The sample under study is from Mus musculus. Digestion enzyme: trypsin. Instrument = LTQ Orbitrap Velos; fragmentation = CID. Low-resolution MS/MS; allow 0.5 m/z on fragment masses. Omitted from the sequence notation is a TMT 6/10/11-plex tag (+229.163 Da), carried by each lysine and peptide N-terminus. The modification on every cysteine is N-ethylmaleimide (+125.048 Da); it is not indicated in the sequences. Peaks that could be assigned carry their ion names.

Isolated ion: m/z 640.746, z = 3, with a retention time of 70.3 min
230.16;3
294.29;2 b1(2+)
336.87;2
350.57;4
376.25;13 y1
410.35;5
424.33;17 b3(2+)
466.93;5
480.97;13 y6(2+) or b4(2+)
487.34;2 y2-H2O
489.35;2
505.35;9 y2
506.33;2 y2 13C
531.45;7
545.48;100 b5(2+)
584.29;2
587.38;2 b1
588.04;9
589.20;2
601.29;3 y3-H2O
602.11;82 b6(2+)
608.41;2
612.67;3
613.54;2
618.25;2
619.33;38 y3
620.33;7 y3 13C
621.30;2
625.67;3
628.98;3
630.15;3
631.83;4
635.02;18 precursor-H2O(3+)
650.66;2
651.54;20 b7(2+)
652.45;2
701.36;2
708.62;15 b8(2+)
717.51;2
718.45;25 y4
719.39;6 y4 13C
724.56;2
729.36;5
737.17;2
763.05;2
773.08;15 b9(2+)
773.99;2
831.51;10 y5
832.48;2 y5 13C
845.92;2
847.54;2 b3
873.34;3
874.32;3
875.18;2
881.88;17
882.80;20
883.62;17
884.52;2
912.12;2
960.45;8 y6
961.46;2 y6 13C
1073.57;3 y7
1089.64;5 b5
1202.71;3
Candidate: KLFLEIVNEK
P(correct): 0.99
Other contenders: nothing close
Molecular formula: C82[13C]12H157N16[15N]3O22
Matched intensity: 73%
Bond coverage: 8 of 9
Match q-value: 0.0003
Source protein: Monoacylglycerol lipase ABHD6 (Abhd6, Q8R2Y0)
Neutral mass: 1919.216 Da
Order taken from the database: L2-F3